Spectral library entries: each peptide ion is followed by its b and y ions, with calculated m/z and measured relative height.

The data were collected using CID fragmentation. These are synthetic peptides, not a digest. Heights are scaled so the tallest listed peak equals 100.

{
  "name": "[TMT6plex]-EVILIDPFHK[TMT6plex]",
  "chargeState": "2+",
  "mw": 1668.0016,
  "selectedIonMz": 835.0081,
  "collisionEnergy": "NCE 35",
  "mz_values": [359.213,376.276,458.281,513.335,571.365,655.905,660.403,684.449,757.456,797.533,872.483,912.560,985.567,1098.651,1156.682,1211.735,1293.740,1310.803],
  "intensity_values": [7.0,7.0,10.0,5.0,15.0,3.0,1.0,18.0,100.0,16.0,12.0,79.0,8.0,8.0,2.0,5.0,3.0,4.0],
  "ann": ["b1","y1","b2","y2","b3","y9²⁺","y3","b4","y4","b5","y5","b6","y6","y7","b8","y8","b9","y9"]
}

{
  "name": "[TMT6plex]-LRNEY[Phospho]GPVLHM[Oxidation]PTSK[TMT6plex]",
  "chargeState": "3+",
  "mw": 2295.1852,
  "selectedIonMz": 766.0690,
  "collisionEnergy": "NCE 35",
  "mz_values": [376.276,463.308,473.255,529.797,564.355,613.398,619.810,627.858,661.408,676.352,742.441,744.882,777.883,808.444,818.399,899.426,945.503,1238.613,1351.697],
  "intensity_values": [2.0,2.0,3.0,1.0,1.0,1.0,6.0,1.0,28.0,7.0,2.0,100.0,3.0,4.0,16.0,1.0,2.0,2.0,4.0],
  "ann": ["y1","y2","y6²⁺","y7²⁺","y3","b3","b8²⁺","y9²⁺","y4","b9²⁺","b4","b10²⁺","y11²⁺","y5","b11²⁺","y13²⁺","y6","b8","b9"]
}

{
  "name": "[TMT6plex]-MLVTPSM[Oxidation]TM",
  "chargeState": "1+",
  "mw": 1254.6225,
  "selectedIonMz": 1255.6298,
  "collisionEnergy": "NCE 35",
  "mz_values": [361.211,474.295,573.363,582.226,674.411,683.274,782.342,858.496,895.426,1005.531,1106.579],
  "intensity_values": [5.0,24.0,45.0,10.0,100.0,7.0,1.0,10.0,3.0,10.0,16.0],
  "ann": ["b1","b2","b3","y5","b4","y6","y7","b6","y8","b7","b8"]
}

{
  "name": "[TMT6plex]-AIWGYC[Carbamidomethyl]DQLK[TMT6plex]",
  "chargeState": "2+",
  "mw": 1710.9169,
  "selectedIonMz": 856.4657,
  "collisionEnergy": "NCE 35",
  "mz_values": [301.207,376.276,414.291,489.360,528.273,556.784,600.371,617.418,649.824,657.392,706.366,732.445,820.456,892.476,980.486,1055.539,1095.513,1112.561,1223.572,1298.640,1336.656,1411.724],
  "intensity_values": [20.0,29.0,38.0,14.0,1.0,4.0,48.0,73.0,2.0,22.0,2.0,12.0,24.0,20.0,7.0,17.0,100.0,58.0,17.0,70.0,15.0,26.0],
  "ann": ["b1","y1","b2","y2","y6²⁺","y7²⁺","b3","y3","y8²⁺","b4","y9²⁺","y4","b5","y5","b6","y6","b7","y7","b8","y8","b9","y9"]
}

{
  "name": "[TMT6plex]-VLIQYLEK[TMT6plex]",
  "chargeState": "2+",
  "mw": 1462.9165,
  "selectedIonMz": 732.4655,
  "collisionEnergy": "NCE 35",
  "mz_values": [329.239,376.276,442.323,505.318,555.407,618.402,683.465,781.466,846.529,909.524,959.613,1022.608,1088.655,1135.692],
  "intensity_values": [64.0,53.0,90.0,39.0,83.0,55.0,72.0,78.0,45.0,83.0,33.0,79.0,43.0,100.0],
  "ann": ["b1","y1","b2","y2","b3","y3","b4","y4","b5","y5","b6","y6","b7","y7"]
}

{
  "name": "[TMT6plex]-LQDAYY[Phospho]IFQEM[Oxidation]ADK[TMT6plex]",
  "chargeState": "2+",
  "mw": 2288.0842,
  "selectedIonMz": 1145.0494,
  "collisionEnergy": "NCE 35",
  "mz_values": [343.254,376.276,471.313,491.303,562.340,586.340,657.377,709.375,820.440,838.418,966.476,973.926,1063.470,1113.545,1176.554,1226.629,1323.622,1451.681,1469.658,1580.724,1632.722,1703.759,1727.759,1798.796,1818.786,1913.823],
  "intensity_values": [2.0,13.0,3.0,2.0,2.0,28.0,6.0,2.0,7.0,4.0,4.0,2.0,8.0,100.0,6.0,4.0,6.0,4.0,3.0,5.0,2.0,11.0,1.0,1.0,2.0,8.0],
  "ann": ["b1","y1","b2","y2","y3","b3","b4","y4","b5","y5","y6","y13²⁺","b6","y7","b7","y8","b8","b9","y9","b10","y10","y11","b11","b12","y12","b13"]
}

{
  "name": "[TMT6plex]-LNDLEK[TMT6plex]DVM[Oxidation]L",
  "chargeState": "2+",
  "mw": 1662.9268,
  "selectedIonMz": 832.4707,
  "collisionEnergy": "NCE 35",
  "mz_values": [343.254,457.297,572.324,586.358,643.871,685.408,693.406,766.923,814.451,850.491,979.533,1092.617,1171.709,1207.644,1286.736,1321.687,1385.804],
  "intensity_values": [6.0,3.0,68.0,8.0,100.0,5.0,54.0,44.0,20.0,7.0,5.0,35.0,2.0,2.0,3.0,7.0,3.0],
  "ann": ["b1","b2","b3","b6²⁺","b7²⁺","b4","b8²⁺","b9²⁺","b5","y5","y6","y7","b6","y8","b7","y9","b8"]
}

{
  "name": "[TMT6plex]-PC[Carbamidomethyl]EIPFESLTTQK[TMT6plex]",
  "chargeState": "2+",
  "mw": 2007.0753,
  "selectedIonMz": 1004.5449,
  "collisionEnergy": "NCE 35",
  "mz_values": [376.276,487.254,504.334,605.382,616.296,706.430,729.380,819.514,826.433,906.546,973.501,1035.588,1102.544,1182.657,1189.576,1279.710,1302.660,1392.794,1403.708,1504.755,1521.836,1632.814,1681.867],
  "intensity_values": [7.0,11.0,6.0,9.0,73.0,11.0,51.0,5.0,2.0,19.0,11.0,5.0,13.0,4.0,5.0,100.0,5.0,15.0,4.0,2.0,3.0,4.0,2.0],
  "ann": ["y1","b2","y2","y3","b3","y4","b4","y5","b5","y6","b6","y7","b7","y8","b8","y9","b9","y10","b10","b11","y11","b12","y12"]
}

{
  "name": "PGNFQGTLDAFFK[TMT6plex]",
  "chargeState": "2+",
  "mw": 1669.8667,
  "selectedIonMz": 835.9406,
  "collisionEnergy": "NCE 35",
  "mz_values": [269.124,376.276,416.193,523.344,535.808,544.251,601.273,628.348,670.413,701.882,702.321,741.450,758.904,787.414,815.405,856.477,930.432,969.561,1001.469,1070.608,1127.630,1148.537,1255.688,1295.605,1402.757,1516.800],
  "intensity_values": [11.0,43.0,13.0,53.0,3.0,22.0,4.0,3.0,55.0,5.0,6.0,95.0,13.0,10.0,12.0,72.0,45.0,48.0,9.0,23.0,100.0,8.0,24.0,9.0,9.0,5.0],
  "ann": ["b3","y1","b4","y2","y7²⁺","b5","b6","y9²⁺","y3","y10²⁺","b7","y4","y11²⁺","y12²⁺","b8","y5","b9","y6","b10","y7","y8","b11","y9","b12","y10","y11"]
}

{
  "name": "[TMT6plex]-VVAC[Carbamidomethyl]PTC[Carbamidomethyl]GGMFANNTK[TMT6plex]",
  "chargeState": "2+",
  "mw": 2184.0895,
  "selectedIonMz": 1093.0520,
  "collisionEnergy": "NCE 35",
  "mz_values": [329.239,376.276,428.307,477.323,499.344,591.366,659.375,705.409,763.868,776.446,843.884,857.475,879.402,923.515,928.936,1017.506,1054.555,1074.527,1111.577,1131.549,1168.598,1262.589,1328.629,1409.658,1429.677,1480.695,1526.729,1594.738,1686.760,1708.781,1757.797,1809.828,1856.865],
  "intensity_values": [13.0,12.0,37.0,6.0,32.0,12.0,58.0,17.0,8.0,20.0,5.0,6.0,2.0,33.0,1.0,15.0,13.0,10.0,10.0,5.0,27.0,16.0,7.0,16.0,7.0,9.0,100.0,5.0,24.0,3.0,25.0,7.0,18.0],
  "ann": ["b1","y1","b2","y2","b3","y3","b4","y4","y12²⁺","y5","y13²⁺","b6","y14²⁺","y6","y15²⁺","b7","y7","b8","y8","b9","y9","b10","y10","b11","y11","b12","y12","b13","y13","b14","y14","b15","y15"]
}

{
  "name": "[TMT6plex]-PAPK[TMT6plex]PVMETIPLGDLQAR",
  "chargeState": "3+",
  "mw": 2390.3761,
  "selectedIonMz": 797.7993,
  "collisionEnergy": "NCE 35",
  "mz_values": [301.666,398.260,426.789,435.246,475.315,487.299,524.850,542.311,590.370,602.326,654.891,659.347,672.353,705.415,721.887,761.957,770.414,772.431,810.483,852.571,867.025,869.484,895.536,949.624,953.050,982.568,997.569,1009.592,1033.088,1048.692,1073.621,1083.616,1109.140,1212.658,1343.699,1409.823,1522.907,1539.820],
  "intensity_values": [1.0,9.0,11.0,3.0,3.0,37.0,18.0,2.0,17.0,2.0,28.0,8.0,1.0,93.0,2.0,89.0,8.0,6.0,4.0,7.0,8.0,100.0,2.0,2.0,45.0,9.0,36.0,5.0,6.0,2.0,5.0,11.0,8.0,7.0,5.0,1.0,5.0,7.0],
  "ann": ["y5²⁺","b2","b4²⁺","y8²⁺","b5²⁺","y4","b6²⁺","y10²⁺","b7²⁺","y5","b8²⁺","y6","y12²⁺","b9²⁺","y13²⁺","b10²⁺","y14²⁺","y7","b11²⁺","b4","b12²⁺","y8","b13²⁺","b5","b14²⁺","y9","y16²⁺","b15²⁺","y17²⁺","b6","b16²⁺","y10","b17²⁺","y11","y12","b9","b10","y14"]
}

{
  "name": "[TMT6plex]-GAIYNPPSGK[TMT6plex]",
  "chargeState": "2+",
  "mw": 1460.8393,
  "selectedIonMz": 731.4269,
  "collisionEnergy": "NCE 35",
  "mz_values": [287.192,357.721,358.229,376.276,433.297,471.313,520.329,617.382,634.376,714.435,748.419,828.478,845.472,991.541,1029.557,1086.578,1104.625,1175.662],
  "intensity_values": [5.0,2.0,18.0,5.0,4.0,26.0,4.0,20.0,30.0,100.0,75.0,23.0,6.0,23.0,2.0,2.0,8.0,1.0],
  "ann": ["b1","y5²⁺","b2","y1","y2","b3","y3","y4","b4","y5","b5","y6","b6","y7","b8","b9","y8","y9"]
}

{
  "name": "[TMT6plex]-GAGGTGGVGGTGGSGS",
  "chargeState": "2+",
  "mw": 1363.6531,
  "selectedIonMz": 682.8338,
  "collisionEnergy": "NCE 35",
  "mz_values": [250.103,287.192,307.125,358.229,364.146,415.250,465.194,472.272,522.215,573.319,579.237,630.341,687.362,735.327,786.431,792.348,843.452,893.396,900.474,950.417,1001.521,1007.439,1058.543,1115.564,1202.596],
  "intensity_values": [2.0,1.0,3.0,5.0,7.0,4.0,7.0,4.0,15.0,15.0,70.0,29.0,2.0,7.0,100.0,11.0,22.0,3.0,14.0,2.0,30.0,4.0,13.0,11.0,3.0],
  "ann": ["y3","b1","y4","b2","y5","b3","y6","b4","y7","b5","y8","b6","b7","y10","b8","y11","b9","y12","b10","y13","b11","y14","b12","b13","b14"]
}